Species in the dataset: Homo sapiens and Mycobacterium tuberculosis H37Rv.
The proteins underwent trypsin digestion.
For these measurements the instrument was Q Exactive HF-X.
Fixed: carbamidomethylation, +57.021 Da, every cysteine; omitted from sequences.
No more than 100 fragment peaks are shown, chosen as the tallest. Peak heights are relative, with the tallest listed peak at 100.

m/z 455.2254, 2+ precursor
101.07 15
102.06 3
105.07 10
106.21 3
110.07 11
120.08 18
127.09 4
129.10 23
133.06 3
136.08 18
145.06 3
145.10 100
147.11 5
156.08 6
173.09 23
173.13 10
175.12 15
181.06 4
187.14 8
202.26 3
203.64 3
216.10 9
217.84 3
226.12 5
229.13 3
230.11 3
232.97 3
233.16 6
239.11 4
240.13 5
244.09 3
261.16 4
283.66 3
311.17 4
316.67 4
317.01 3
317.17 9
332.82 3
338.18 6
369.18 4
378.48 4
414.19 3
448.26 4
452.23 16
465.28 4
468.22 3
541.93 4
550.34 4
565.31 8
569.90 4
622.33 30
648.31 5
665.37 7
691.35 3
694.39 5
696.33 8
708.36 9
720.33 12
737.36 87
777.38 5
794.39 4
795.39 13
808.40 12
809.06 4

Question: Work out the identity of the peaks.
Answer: {"y1": 175.12, "y2": 338.18, "y3": 452.23, "y4": 565.31, "y5": 622.33, "y6": 737.36, "y6^2": 369.18, "y7": 808.40, "b2": 173.09, "y6-17": 720.33, "a2": 145.10, "internal ADG": 244.09, "immonium Y": 136.08}

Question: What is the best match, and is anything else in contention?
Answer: TADGINYR
Confidence in the match: 99%

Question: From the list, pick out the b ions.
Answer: b2.

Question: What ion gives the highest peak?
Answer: The signal at m/z 145.10 is annotated a2: the first 2 residues (TA), charge 1+, minus CO.

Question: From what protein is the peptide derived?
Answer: Immunogenic protein MPT63 (mpt63, P9WIP1, Mycobacterium tuberculosis), residues 100 to 107.